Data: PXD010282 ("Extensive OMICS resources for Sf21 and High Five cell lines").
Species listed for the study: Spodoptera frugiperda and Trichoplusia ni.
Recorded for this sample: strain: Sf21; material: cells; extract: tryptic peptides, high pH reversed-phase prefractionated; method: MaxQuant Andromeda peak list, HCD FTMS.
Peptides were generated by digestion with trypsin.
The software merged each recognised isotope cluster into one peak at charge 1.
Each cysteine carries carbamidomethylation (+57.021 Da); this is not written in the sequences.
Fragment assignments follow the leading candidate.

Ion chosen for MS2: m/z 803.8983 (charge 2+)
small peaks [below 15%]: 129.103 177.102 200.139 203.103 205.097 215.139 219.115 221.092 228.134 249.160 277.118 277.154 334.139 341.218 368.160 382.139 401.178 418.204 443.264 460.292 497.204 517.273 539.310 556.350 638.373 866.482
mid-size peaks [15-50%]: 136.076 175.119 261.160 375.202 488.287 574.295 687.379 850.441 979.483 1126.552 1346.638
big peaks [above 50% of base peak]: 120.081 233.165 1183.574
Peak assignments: 120.081 [immonium F]; 136.076 [immonium Y]; 175.119 [y1]; 177.102 [internal GF-CO]; 200.139 [internal VQ-CO]; 205.097 [internal GF]; 221.092 [internal YG]; 228.134 [internal VQ]; 233.165 [a2]; 249.160 [internal LY-CO]; 261.160 [b2]; 277.118 [internal FE]; 277.154 [internal LY]; 334.139 [internal GFE]; 368.160 [internal YGF]; 401.178 [y3-NH3]; 418.204 [y3]; 497.204 [internal YGFE]; 517.273 [y4]; 574.295 [y5]; 687.379 [y6]; 850.441 [y7]; 979.483 [y8]; 1126.552 [y9]; 1183.574 [y10]; 1346.638 [y11]
Ranked matches:
* FLYGFEYLGVQDR - 99%
Modifications: none | Molecular formula: C77H107N17O21 | Cleavages seen: 10 of 12 | Residues whose order the peaks leave open: F1-L2, Q11-D12